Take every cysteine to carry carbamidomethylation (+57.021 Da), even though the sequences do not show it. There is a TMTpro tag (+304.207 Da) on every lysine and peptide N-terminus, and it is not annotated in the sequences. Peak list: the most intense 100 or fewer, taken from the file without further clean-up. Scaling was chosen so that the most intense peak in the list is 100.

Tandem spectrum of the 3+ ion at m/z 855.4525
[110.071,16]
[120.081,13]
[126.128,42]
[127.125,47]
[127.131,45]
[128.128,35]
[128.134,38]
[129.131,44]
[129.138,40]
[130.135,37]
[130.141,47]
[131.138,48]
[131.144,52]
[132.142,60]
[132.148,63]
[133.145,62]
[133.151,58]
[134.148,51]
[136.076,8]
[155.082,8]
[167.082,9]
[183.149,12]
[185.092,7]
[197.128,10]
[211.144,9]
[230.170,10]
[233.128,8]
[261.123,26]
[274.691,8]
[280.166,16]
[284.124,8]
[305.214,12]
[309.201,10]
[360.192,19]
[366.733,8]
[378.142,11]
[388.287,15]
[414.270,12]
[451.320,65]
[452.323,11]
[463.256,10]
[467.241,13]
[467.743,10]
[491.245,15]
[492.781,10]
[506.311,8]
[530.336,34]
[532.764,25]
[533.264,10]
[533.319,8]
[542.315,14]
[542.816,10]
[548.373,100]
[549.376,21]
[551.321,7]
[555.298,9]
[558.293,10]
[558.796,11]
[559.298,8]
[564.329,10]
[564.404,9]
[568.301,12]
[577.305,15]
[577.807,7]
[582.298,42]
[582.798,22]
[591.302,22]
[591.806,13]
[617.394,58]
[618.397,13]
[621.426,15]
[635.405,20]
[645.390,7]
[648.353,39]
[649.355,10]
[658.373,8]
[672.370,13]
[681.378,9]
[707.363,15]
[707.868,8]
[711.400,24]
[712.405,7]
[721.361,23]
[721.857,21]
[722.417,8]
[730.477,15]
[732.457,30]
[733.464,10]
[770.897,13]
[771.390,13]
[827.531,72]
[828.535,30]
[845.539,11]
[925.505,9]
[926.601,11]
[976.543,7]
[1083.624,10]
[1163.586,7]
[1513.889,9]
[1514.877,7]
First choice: RS(ph)PQQTVPYVVPLS(ph)PK
Confidence: 99%
Formula: C98[13C]14H186N24[15N]4O35P2
Calculated mass: 2563.3462 Da
Explained intensity: 77%
Bond coverage: 7 of 15
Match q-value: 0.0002
Species: Homo sapiens
Residues whose order the peaks leave open: R1-Q5, T6-V7, P8-Y9, P12-S14
Marked peaks: tag reporter = 126.128 | tag reporter = 127.125 | tag reporter = 127.131 | tag reporter = 128.128 | tag reporter = 128.134 | tag reporter = 129.131 | tag reporter = 129.138 | tag reporter = 130.135 | tag reporter = 130.141 | tag reporter = 131.138 | tag reporter = 131.144 | tag reporter = 132.142 | tag reporter = 132.148 | tag reporter = 133.145 | tag reporter = 133.151 | tag reporter = 134.148 | Y immonium = 136.076 | internal-PL-CO = 183.149 | internal-VP = 197.128 | internal-PL = 211.144 | internal-PY-CO = 233.128 | internal-PY = 261.123 | y2++ = 274.691 | tag ion = 305.214 | y3-H3PO4++ = 309.201 | internal-VPY = 360.192 | internal-PLS(ph) = 378.142 | y5-H3PO4++ = 414.270 | y1 = 451.320 | y1 M+1 = 452.323 | y5++ = 463.256 | b5++ = 491.245 | b6-H3PO4++ = 492.781 | b2-H3PO4 = 530.336 | b6-H2O++ = 532.764 | b6-H2O++ M+1 = 533.264 | b7-H3PO4++ = 542.315 | b7-H3PO4++ M+1 = 542.816 | y2 = 548.373 | y2 M+1 = 549.376 | b7-H2O++ = 582.298 | b7-H2O++ M+1 = 582.798 | b7++ = 591.302 | b7++ M+1 = 591.806 | y3-H3PO4 = 617.394 | y3-H3PO4 M+1 = 618.397 | b9-H3PO4++ = 672.370 | b3-H2O = 707.363 | b9++ = 721.361 | b9++ M+1 = 721.857 | y4-H3PO4 = 730.477 | b10++ = 770.897 | y5-H3PO4 = 827.531 | y5-H3PO4 M+1 = 828.535 | y5 = 925.505 | y6-H3PO4 = 926.601 | b7-H3PO4 = 1083.624 | b7-H2O = 1163.586

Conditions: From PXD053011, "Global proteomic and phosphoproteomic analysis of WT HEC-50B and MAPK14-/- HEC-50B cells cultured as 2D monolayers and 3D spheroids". The sample was taken from Homo sapiens. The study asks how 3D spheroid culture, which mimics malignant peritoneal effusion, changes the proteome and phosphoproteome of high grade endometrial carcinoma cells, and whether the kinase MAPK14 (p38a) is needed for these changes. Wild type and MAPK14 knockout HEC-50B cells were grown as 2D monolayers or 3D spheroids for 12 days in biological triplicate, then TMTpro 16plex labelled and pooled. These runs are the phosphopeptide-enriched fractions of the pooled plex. Proteolysis was carried out with trypsin. MS instrument: Orbitrap Exploris 480 | fragmentation: HCD.